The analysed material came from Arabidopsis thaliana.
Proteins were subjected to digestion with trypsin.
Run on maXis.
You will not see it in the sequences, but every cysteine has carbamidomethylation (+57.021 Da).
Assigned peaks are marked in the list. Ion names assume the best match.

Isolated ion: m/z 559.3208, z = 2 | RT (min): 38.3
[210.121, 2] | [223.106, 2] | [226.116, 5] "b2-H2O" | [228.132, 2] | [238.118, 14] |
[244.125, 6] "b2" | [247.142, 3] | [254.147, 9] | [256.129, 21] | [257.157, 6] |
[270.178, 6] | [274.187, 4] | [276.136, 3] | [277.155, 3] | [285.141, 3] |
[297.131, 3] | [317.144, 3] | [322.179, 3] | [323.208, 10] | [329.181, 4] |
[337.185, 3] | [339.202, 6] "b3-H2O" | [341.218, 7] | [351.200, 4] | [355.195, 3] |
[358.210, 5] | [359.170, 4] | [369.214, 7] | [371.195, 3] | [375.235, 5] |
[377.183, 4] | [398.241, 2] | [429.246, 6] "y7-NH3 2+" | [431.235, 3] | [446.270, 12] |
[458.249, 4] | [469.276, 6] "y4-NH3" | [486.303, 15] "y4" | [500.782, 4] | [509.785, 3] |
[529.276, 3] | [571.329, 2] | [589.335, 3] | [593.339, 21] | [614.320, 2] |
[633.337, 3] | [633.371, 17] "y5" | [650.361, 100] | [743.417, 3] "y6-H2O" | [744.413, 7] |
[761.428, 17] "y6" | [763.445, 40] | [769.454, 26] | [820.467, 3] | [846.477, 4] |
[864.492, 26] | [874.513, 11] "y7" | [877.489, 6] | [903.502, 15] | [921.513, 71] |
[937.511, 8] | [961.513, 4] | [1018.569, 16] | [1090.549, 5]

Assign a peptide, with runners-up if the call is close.
1. DKLQFPTLR (99%)

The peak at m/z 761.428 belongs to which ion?
m/z 761.428: y6, the last 6 residues (QFPTLR), charge 1+.

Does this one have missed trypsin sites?
Cleavage did not occur after K2; the total is 1.

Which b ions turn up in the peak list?
b2.